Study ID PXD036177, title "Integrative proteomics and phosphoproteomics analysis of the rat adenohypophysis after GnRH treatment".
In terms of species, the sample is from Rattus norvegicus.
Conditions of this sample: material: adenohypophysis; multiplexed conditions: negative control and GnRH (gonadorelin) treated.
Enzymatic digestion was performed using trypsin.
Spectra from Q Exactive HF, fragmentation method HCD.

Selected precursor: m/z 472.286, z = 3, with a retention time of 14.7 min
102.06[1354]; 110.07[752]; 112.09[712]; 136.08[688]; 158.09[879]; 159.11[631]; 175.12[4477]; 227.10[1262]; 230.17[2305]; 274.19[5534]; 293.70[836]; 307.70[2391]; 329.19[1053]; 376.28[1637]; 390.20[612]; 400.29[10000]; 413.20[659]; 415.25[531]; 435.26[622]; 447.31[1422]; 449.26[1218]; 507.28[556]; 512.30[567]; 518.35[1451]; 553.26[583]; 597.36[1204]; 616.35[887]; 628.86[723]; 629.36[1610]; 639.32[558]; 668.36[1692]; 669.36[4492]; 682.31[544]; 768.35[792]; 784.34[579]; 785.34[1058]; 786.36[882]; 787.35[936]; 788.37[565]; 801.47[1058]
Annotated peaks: E immonium 102.06; R-NH3 immonium 112.09; tag ion 230.17; b3(2+) 307.70; y1 376.28; y2 447.31; b6(2+) 449.26; y3 518.35; b3-NH3 597.36; y6 801.47
Best candidate: (+229.16)-RVEPGEAAK(+229.16)
ID confidence: confident, 99%
Modifications: a TMT 6/10/11-plex tag on the N-terminus and a TMT 6/10/11-plex tag on K9 | Calculated monoisotopic mass: 1413.8346 Da | Bonds covered: 4 of 8 | From protein: Similar to human chromosome 1 open reading frame 52 (C2h1orf52, A0A8I6AL75) | Residues: 170-178 | Precursor neutral mass: 1413.836 Da